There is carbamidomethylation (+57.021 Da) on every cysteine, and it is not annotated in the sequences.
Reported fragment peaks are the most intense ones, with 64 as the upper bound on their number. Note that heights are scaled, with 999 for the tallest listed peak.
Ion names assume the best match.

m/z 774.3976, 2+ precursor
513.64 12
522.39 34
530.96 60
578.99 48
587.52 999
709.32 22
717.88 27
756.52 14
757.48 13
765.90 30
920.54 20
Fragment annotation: 920.54 = y8, 587.52 = y10++ +PR
Proposed peptide: CVDPRHRQGPVNL
Est. probability: 85%
PTMs: only the fixed ones; Elemental formula: C64H106N24O19S; Theoretical neutral mass: 1546.7787 Da; Precursor mass error: +1.3 ppm; Share of listed intensity explained: 80%; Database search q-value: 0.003; Protein's organism: Homo sapiens; Precursor neutral mass: 1546.781 Da

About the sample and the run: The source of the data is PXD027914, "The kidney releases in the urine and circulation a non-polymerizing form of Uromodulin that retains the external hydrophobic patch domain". Source organism: Homo sapiens. Sample conditions: method: Orbitrap Fusion Lumos, chymotrypsin digest, CID. Proteins were subjected to digestion with chymotrypsin. The technique used to fragment the peptides was CID. Fragments were measured at unit resolution, so match them within 0.5 m/z.